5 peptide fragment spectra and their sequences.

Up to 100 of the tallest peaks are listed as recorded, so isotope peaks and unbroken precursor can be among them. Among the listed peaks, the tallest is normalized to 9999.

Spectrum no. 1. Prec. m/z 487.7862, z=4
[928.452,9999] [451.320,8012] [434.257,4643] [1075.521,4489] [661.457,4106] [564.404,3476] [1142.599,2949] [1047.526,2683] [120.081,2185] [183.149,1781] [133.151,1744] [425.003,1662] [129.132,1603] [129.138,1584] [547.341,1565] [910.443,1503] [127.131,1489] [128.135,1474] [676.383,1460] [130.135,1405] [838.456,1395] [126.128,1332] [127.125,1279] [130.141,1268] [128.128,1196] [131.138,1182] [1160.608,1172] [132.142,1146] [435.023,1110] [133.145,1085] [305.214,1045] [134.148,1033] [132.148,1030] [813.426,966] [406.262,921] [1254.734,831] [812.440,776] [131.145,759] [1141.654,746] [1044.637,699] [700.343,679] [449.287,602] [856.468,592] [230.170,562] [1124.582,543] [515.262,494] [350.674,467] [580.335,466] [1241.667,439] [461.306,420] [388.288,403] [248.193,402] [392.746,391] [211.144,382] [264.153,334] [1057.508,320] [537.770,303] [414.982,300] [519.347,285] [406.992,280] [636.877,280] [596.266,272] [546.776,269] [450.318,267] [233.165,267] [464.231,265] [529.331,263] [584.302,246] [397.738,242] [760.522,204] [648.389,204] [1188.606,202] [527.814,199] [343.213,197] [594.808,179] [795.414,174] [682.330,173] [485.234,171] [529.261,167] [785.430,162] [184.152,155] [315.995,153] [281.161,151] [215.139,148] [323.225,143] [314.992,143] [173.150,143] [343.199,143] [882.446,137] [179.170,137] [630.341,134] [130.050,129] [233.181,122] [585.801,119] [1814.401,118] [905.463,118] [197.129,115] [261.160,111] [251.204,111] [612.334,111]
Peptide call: [TMTpro]-EIELDFIVPLK[TMTpro] and an aluminium ion in place of three protons (+23.958 Da), position not fixed by the fragments 90%
Organism: Python bivittatus
Assignments: b5 (928.45), y1 (451.32), b1 (434.26), b6 (1075.52), y3 (661.46), y2 (564.40), a6 (1047.53), imm. F (120.08), internal-PL-CO (183.15), tag reporter (133.15), tag reporter (129.13), tag reporter (129.14), b2 (547.34), b5-H2O (910.44), tag reporter (127.13), tag reporter (128.14), tag reporter (130.14), tag reporter (126.13), tag reporter (127.13), tag reporter (130.14), tag reporter (128.13), tag reporter (131.14), a7 (1160.61), tag reporter (132.14), tag reporter (133.15), intact tag (305.21), tag reporter (134.15), tag reporter (132.15), b4 (813.43), a1 (406.26), tag reporter (131.15), b3 (700.34), internal-PL (211.14), b6-H2O (1057.51), a2 (519.35), internal-FI-CO (233.17), b2-H2O (529.33), y4 (760.52), b7 (1188.61), b4-H2O (795.41), b3-H2O (682.33), a4 (785.43), internal-PL-CO isotope (184.15), internal-VP (197.13), internal-FI (261.16)

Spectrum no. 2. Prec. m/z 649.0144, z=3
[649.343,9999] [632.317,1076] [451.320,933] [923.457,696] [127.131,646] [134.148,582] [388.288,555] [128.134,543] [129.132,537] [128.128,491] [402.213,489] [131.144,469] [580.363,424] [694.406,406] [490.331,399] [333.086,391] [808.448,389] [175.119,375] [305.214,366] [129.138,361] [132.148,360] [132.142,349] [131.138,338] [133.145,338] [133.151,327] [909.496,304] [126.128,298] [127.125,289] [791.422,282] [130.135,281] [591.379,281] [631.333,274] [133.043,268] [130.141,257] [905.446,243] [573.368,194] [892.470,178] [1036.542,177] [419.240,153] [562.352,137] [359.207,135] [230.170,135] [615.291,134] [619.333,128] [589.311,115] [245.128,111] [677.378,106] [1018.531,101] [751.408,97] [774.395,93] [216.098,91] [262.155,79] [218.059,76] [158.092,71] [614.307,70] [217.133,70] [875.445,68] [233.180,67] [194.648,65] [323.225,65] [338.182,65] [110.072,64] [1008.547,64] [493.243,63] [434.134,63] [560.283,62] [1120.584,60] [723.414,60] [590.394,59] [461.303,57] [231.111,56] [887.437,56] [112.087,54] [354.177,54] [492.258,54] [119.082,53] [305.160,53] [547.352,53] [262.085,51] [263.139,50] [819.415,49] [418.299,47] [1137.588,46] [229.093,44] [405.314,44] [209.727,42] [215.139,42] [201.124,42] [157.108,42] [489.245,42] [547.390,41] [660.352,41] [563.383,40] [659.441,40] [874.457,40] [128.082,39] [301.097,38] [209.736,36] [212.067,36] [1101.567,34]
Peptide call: K[TMTpro]GTC[Carbamidomethyl]GDLTNNEK[TMTpro] 90%; [TMTpro]-KGTC[Carbamidomethyl]GDLTNNEK[TMTpro] 5%
Same sequence; the site is what is uncertain.
Mass error: -0.9 ppm | Explained intensity: 46% | Organism: Python bivittatus
Assignments, assuming the first: y1 (451.32), b6 (923.46), tag reporter (127.13), tag reporter (134.15), tag reporter (128.13), tag reporter (129.13), tag reporter (128.13), tag reporter (131.14), y2 (580.36), y3 (694.41), b2 (490.33), internal-C[Carbamidomethyl]GD (333.09), y4 (808.45), intact tag (305.21), tag reporter (129.14), tag reporter (132.15), tag reporter (132.14), tag reporter (131.14), tag reporter (133.15), tag reporter (133.15), y5 (909.50), tag reporter (126.13), tag reporter (127.13), y4-NH3 (791.42), tag reporter (130.14), b3 (591.38), imm. C(cam) (133.04), tag reporter (130.14), b6-H2O (905.45), b3-H2O (573.37), y5-NH3 (892.47), b7 (1036.54), y2-H2O (562.35), y3-NH3 (677.38), b7-H2O (1018.53), b4 (751.41), internal-TN (216.10), internal-C[Carbamidomethyl]G (218.06), a7 (1008.55), internal-TC[Carbamidomethyl]GD (434.13), a4 (723.41), internal-TC[Carbamidomethyl] (262.09), b8 (1137.59), internal-NN (229.09), a1 (405.31), internal-LT (215.14), a3 (563.38)

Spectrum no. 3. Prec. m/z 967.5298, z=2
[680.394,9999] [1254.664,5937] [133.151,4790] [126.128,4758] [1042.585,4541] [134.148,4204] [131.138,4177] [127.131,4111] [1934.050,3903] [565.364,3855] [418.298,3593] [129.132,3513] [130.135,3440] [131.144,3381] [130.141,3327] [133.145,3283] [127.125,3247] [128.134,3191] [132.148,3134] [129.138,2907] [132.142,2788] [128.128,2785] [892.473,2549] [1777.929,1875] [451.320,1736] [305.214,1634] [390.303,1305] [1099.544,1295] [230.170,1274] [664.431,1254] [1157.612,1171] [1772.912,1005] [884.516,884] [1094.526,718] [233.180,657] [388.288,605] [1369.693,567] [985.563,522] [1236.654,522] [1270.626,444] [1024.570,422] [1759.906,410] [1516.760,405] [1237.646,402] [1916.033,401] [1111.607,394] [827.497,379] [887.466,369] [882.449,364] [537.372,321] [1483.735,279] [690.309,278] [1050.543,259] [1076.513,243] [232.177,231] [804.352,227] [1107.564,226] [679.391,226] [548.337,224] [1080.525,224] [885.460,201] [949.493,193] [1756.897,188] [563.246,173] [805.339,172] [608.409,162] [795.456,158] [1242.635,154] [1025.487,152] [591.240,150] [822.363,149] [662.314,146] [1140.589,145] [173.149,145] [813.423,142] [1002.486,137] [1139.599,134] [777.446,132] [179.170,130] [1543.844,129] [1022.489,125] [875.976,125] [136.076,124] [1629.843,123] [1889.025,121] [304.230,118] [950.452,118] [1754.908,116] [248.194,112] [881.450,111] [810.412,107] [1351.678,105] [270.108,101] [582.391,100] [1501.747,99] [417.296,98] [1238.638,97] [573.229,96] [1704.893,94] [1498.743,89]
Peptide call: [TMTpro]-LFDPN[Deamidated]GTGYVNK[TMTpro] 99%
Mass error: +0.4 ppm | Explained intensity: 87% | Organism: Python bivittatus
Assignments: b3 (680.39), y9 (1254.66), tag reporter (133.15), tag reporter (126.13), y7 (1042.59), tag reporter (134.15), tag reporter (131.14), tag reporter (127.13), p (1934.05), b2 (565.36), b1 (418.30), tag reporter (129.13), tag reporter (130.14), tag reporter (131.14), tag reporter (130.14), tag reporter (133.15), tag reporter (127.13), tag reporter (128.13), tag reporter (132.15), tag reporter (129.14), tag reporter (132.14), tag reporter (128.13), b5 (892.47), y1 (451.32), intact tag (305.21), a1 (390.30), y3 (664.43), y8 (1157.61), y5 (884.52), b10 (1369.69), y6 (985.56), y9-H2O (1236.65), b9 (1270.63), y7-H2O (1024.57), y11 (1516.76), y4 (827.50), a2 (537.37), b11 (1483.74), b7 (1050.54), b8 (1107.56), y2-NH3 (548.34), b6 (949.49), a9 (1242.64), internal-PN[Deamidated]GTGY (591.24), y8-NH3 (1140.59), y8-H2O (1139.60), b4 (777.45), imm. Y (136.08), b10-H2O (1351.68), internal-PN[Deamidated]G (270.11), y11-H2O (1498.74)

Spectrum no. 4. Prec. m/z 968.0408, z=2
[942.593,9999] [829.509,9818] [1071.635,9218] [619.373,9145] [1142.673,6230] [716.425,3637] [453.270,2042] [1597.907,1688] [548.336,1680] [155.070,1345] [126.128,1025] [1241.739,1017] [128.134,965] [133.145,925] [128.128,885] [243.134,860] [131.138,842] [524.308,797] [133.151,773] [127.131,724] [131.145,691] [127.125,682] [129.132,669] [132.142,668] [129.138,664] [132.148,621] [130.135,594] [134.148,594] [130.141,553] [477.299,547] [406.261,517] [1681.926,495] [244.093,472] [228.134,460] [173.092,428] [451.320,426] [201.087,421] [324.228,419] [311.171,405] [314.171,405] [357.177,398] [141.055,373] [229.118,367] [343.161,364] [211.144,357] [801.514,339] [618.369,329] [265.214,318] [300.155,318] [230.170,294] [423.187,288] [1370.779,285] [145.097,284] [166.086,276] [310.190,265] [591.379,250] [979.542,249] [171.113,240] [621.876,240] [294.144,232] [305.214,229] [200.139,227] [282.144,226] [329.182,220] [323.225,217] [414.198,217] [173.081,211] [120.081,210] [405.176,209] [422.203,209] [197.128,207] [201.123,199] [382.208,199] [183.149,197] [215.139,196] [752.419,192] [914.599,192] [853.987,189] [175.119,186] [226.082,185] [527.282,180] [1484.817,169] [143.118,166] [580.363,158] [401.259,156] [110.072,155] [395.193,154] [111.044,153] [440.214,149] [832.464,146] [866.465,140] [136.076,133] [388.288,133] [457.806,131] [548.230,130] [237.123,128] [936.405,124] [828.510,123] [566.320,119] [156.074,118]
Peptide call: [TMTpro]-TAAAPLIEAVENLTAF 99%
Mass error: -0.8 ppm | Explained intensity: 90% | Organism: Python bivittatus | Cleavage: one end was not made by the enzyme
Assignments: b7 (942.59), b6 (829.51), b8 (1071.64), b4 (619.37), b9 (1142.67), b5 (716.43), internal-PLIE (453.27), b13 (1597.91), b3 (548.34), tag reporter (126.13), b10 (1241.74), tag reporter (128.13), tag reporter (133.15), tag reporter (128.13), internal-IE (243.13), tag reporter (131.14), internal-PLIEA (524.31), tag reporter (133.15), tag reporter (127.13), tag reporter (131.15), tag reporter (127.13), tag reporter (129.13), tag reporter (132.14), tag reporter (129.14), tag reporter (132.15), tag reporter (130.14), tag reporter (134.15), tag reporter (130.14), b2 (477.30), b1 (406.26), b14-NH3 (1681.93), internal-EN (244.09), internal-NL (228.13), internal-TA (173.09), internal-EA (201.09), internal-PLI (324.23), internal-AAAP (311.17), internal-IEA (314.17), internal-ENL (357.18), internal-VE (229.12), internal-VEN (343.16), internal-PL (211.14), a6 (801.51), internal-EAV (300.16), b11 (1370.78), internal-TA-CO (145.10), y1 (166.09), a4 (591.38), internal-AV (171.11), intact tag (305.21), internal-NL-CO (200.14), internal-EAV-H2O (282.14), internal-NLT (329.18), internal-AVEN (414.20), imm. F (120.08), internal-LT-H2O (197.13), internal-VE-CO (201.12), internal-PL-CO (183.15), internal-LT (215.14), a7 (914.60), internal-EN-H2O (226.08), b12 (1484.82), internal-AV-CO (143.12), y2 (237.12)

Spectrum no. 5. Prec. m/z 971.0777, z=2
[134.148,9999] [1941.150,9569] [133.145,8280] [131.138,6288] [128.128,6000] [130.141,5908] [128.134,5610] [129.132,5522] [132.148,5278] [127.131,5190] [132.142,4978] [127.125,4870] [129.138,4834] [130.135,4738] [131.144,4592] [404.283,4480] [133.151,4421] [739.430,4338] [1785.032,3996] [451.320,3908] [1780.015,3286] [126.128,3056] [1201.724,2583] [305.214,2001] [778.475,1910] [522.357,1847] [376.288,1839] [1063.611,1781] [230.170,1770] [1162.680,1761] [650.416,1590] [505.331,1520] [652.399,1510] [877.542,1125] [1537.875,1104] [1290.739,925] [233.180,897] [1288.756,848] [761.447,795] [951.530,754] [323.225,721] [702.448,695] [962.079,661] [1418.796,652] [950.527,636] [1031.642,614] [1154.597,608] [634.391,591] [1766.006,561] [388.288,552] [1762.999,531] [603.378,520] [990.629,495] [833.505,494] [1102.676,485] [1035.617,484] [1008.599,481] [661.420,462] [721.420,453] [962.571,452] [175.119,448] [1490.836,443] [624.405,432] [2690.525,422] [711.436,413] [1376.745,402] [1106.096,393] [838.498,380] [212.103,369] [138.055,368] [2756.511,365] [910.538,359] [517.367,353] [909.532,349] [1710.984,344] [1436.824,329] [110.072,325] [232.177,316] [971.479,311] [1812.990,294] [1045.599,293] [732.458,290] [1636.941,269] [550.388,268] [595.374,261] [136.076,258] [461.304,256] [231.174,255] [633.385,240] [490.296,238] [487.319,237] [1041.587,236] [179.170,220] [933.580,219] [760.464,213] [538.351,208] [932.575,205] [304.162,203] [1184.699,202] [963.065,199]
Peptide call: [TMTpro]-VTFSPNLVQQAK[TMTpro] via the M+1 peak 99%
Explained intensity: 77% | Organism: Python bivittatus
Assignments: tag reporter (134.15), tag reporter (133.15), tag reporter (131.14), tag reporter (128.13), tag reporter (130.14), tag reporter (128.13), tag reporter (129.13), tag reporter (132.15), tag reporter (127.13), tag reporter (132.14), tag reporter (127.13), tag reporter (129.14), tag reporter (130.14), tag reporter (131.14), b1 (404.28), tag reporter (133.15), b4 (739.43), y1 (451.32), tag reporter (126.13), y8 (1201.72), intact tag (305.21), y4 (778.48), y2 (522.36), a1 (376.29), b7 (1063.61), b8 (1162.68), y3 (650.42), b2 (505.33), b3 (652.40), y5 (877.54), b9 (1290.74), y9 (1288.76), y4-NH3 (761.45), b6 isotope (951.53), b10 (1418.80), b6 (950.53), b3-H2O (634.39), y6 (990.63), a7 (1035.62), b4-H2O (721.42), a3 (624.41), a4 (711.44), internal-PN (212.10), b7-H2O (1045.60), y3-NH3 (633.39), b2-H2O (487.32), y4-H2O (760.46), y8-NH3 (1184.70)

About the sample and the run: The sample was taken from Python bivittatus. The peptides result from digestion with trypsin. Recorded on Q Exactive HF-X. The peak lists were processed by MaxQuant, which moves fragments of known charge to their 1+ m/z.